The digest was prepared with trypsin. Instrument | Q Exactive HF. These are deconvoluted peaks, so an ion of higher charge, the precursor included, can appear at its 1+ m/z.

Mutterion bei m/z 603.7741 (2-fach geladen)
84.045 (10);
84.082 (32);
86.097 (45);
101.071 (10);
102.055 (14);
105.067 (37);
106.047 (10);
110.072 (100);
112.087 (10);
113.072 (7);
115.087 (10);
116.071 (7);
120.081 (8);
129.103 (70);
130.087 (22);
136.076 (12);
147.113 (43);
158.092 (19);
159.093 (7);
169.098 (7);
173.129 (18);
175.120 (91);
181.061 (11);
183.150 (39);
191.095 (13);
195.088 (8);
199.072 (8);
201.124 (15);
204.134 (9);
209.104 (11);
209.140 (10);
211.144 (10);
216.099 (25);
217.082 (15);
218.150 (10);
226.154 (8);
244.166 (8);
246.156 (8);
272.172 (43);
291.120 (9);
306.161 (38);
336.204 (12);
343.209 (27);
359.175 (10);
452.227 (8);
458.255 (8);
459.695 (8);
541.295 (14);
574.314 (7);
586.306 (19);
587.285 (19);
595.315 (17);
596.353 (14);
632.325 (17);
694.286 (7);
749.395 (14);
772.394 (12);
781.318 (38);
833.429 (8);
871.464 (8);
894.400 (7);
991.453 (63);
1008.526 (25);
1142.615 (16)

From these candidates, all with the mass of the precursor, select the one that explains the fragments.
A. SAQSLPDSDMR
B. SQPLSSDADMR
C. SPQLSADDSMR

B; SQPLSSDADMR. b and y ions matched in the spectrum: 2 for A, 7 for B and 5 for C.

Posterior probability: 99%
Assigned peaks: Imm-Q-NH3 (84.045) | Imm-L/I (86.097) | Imm-Q (101.071) | Imm-R-NH3 (112.087) | y(1)-NH3 (158.092) | y(1) (175.120) | b(2)-NH3 (199.072) | b(2) (216.099) | y(2) (306.161) | y(6) (694.286) | y(7) (781.318) | y(8) (894.400) | y(9) (991.453)